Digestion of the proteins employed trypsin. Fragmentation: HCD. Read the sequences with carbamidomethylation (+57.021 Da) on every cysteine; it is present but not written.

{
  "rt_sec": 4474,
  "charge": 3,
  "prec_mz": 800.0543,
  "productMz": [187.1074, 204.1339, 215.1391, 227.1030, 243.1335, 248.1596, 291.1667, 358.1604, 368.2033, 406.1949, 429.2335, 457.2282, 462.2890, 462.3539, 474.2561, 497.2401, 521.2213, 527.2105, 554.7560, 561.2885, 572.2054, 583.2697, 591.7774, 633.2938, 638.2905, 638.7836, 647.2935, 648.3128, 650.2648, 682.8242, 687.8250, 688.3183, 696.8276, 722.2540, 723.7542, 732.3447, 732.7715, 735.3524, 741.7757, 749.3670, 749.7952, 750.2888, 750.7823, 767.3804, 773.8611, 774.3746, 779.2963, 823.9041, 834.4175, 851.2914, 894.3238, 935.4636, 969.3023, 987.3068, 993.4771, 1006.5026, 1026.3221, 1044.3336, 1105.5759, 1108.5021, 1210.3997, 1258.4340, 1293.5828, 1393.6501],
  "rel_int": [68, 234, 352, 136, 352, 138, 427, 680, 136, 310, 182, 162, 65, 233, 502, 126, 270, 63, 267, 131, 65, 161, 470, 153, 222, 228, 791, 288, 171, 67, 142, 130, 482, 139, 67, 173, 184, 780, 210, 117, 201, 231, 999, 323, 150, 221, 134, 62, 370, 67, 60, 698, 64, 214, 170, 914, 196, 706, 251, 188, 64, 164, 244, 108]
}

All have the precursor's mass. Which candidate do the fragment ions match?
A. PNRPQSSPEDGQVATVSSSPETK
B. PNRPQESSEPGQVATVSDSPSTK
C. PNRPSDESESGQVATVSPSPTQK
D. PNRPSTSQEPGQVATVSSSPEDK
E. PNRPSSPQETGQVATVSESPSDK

(A)
Matched b and y ions stand at 20 for A, 2 for B, 1 for C, 1 for D and 3 for E.

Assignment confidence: very strong
Matched peaks:
187.1074 → internal-VS
227.1030 → internal-PE
248.1596 → y2
368.2033 → b3
457.2282 → y4-17
474.2561 → y4
497.2401 → b9(2+)
527.2105 → internal-PEDGQ
554.7560 → b10(2+)
561.2885 → y5
583.2697 → b11(2+)
638.2905 → b12-18(2+)
638.7836 → b12-17(2+)
647.2935 → b12(2+)
648.3128 → y6
687.8250 → b13-18(2+)
688.3183 → b13-17(2+)
696.8276 → b13(2+)
732.3447 → b14(2+)
735.3524 → y7
749.3670 → b7-18
767.3804 → b7
773.8611 → b15-18(2+)
834.4175 → y8
935.4636 → y9
993.4771 → b9
1006.5026 → y10
1105.5759 → y11
1108.5021 → b10
1293.5828 → b12